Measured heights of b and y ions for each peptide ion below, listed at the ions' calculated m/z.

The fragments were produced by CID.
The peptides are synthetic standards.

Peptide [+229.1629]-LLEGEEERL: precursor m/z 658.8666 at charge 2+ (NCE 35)
1029.5302(36) b7
974.4789(36) y8
900.4876(100) b6
861.3948(23) y7
771.4450(55) b5
732.3522(45) y6
642.4024(9) b4
593.3193(50) b8 2+
585.3809(73) b3
546.2882(27) y4
456.3383(18) b2
417.2456(64) y3
343.2543(27) b1
288.2030(18) y2

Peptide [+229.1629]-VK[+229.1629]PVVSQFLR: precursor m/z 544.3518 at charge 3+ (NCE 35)
1068.7181(1) b6
981.6861(2) b5
945.5516(42) y8
882.6177(1) b4
848.4988(2) y7
749.4304(12) y6
728.9683(21) b9 2+
686.4965(5) b2
672.4262(97) b8 2+
651.9084(80) y9 2+
650.3621(22) y5
598.8920(100) b7 2+
563.3300(2) y4
534.8627(8) b6 2+
491.3467(38) b5 2+
473.2794(1) y8 2+
441.8125(40) b4 2+
435.2714(3) y3
343.7519(65) b2 2+
288.2030(2) y2
175.1190(10) y1

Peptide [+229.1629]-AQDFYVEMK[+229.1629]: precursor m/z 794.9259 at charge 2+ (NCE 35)
1288.6445(12) y8
1213.5760(11) b8
1160.5859(17) y7
1082.5356(35) b7
1045.5590(91) y6
953.4930(22) b6
898.4905(25) y5
854.4246(26) b5
735.4272(21) y4
691.3613(22) b4
636.3588(29) y3
544.2928(100) b3
507.3162(41) y2
429.2659(12) b2
376.2757(15) y1
301.2073(10) b1

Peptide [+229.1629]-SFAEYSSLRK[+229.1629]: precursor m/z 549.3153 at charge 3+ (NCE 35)
1001.4777(4) b7
914.4457(4) b6
827.4137(9) b5
665.3718(45) y9 2+
664.3503(68) b4
645.4609(70) y3
591.8376(5) y8 2+
535.3077(23) b3
532.3768(7) y2
491.7978(100) y6 2+
464.2707(4) b2
410.2661(5) y5 2+
376.2757(32) y1
366.7501(4) y4 2+
323.2341(4) y3 2+
317.2022(4) b1
188.6415(2) y1 2+

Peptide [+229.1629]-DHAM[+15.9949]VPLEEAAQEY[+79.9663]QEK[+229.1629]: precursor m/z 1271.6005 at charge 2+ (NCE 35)
1989.9078(4) y14
1909.8241(3) b14
1842.8724(13) y13
1743.8040(100) y12
1666.7944(12) b13
1646.7512(35) y11
1537.7518(9) b12
1533.6671(7) y10
1409.6932(12) b11
1404.6245(9) y9
1338.6561(11) b10
1275.5819(10) y8
1204.5448(61) y7
1138.5764(28) b8
1133.5077(4) y6
1099.5055(61) y16 2+
1083.9663(5) b16 2+
1030.9761(4) y15 2+
1019.4449(5) b15 2+
1009.5338(12) b7
1005.4492(9) y5
995.4575(1) y14 2+
955.4156(2) b14 2+
921.9398(1) y13 2+
896.4498(7) b6
876.4066(24) y4
799.3970(81) b5
769.3795(1) b12 2+
702.8159(4) y9 2+
700.3286(40) b4
638.2946(3) y8 2+
634.3131(3) b9 2+
633.3769(9) y3
569.7919(1) b8 2+
553.2932(28) b3
505.3183(6) y2
482.2561(19) b2
376.2757(19) y1

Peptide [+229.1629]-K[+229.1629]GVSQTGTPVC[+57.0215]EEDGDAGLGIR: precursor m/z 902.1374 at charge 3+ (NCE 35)
1961.8870(1) y19
1746.7963(2) y17
1645.7487(5) y16
1588.7272(1) y15
1573.8772(2) b11
1487.6794(24) y14
1413.8466(3) b10
1390.6267(3) y13
1291.5583(14) y12
1265.6466(9) b21 2+
1217.7255(20) b8
1209.1046(4) b20 2+
1180.5939(10) b19 2+
1131.5277(10) y11
1124.0518(2) b18 2+
1116.6777(4) b7
1095.5411(6) b17 2+
1060.0226(32) b16 2+
1030.9813(2) y20 2+
1002.4850(12) y10
981.4471(3) y19 2+
973.9983(22) b14 2+
958.6086(6) b5
937.9311(2) y18 2+
916.4849(3) b13 2+
873.4424(14) y9
851.9636(2) b12 2+
830.5500(4) b4
823.3779(4) y16 2+
787.4423(8) b11 2+
758.4155(100) y8
744.3434(14) y14 2+
743.5180(4) b3
707.4269(23) b10 2+
701.3940(4) y7
695.8170(3) y13 2+
657.8927(4) b9 2+
646.2828(3) y12 2+
644.4496(2) b2
609.3663(34) b8 2+
587.4281(23) b1
586.3671(40) y6
558.8425(15) b7 2+
530.3318(8) b6 2+
515.3300(5) y5
479.8079(6) b5 2+
458.3085(3) y4
415.7787(1) b4 2+
372.2626(3) b3 2+
345.2245(3) y3

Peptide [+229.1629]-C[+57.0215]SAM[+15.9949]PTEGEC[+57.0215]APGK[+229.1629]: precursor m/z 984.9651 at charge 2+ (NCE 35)
1593.6545(2) b13
1579.7294(7) y13
1492.6974(4) y12
1439.5802(34) b11
1421.6603(10) y11
1368.5431(10) b10
1274.6249(94) y10
1208.5125(15) b9
1177.5720(5) y9
1079.4698(4) b8
1076.5244(13) y8
1022.4484(26) b7
947.4818(55) y7
893.4058(6) b6
890.4603(6) y6
761.4177(32) y5
695.3054(41) b4
637.8160(3) y10 2+
601.3871(19) y4
548.2700(44) b3
530.3500(100) y3
477.2329(14) b2
433.2972(4) y2
390.2009(13) b1
376.2757(14) y1

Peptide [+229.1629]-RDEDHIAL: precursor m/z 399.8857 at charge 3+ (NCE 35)
745.3678(3) b4
533.7776(77) b7 2+
498.2590(90) b6 2+
441.7170(100) b5 2+
373.1875(4) b4 2+
316.2231(3) y3
251.1528(1) b2 2+
203.1390(13) y2
132.1019(8) y1

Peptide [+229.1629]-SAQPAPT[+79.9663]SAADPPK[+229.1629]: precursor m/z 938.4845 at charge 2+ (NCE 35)
1403.6405(4) b12
1360.6711(3) y11
1306.5878(87) b11
1192.5812(2) y9
1191.5608(3) b10
1120.5237(2) b9
914.5145(4) y7
756.4453(1) y5
685.4082(2) y4
684.3878(5) b5
570.3813(100) y3
516.2979(7) b3
473.3285(10) y2
376.2757(30) y1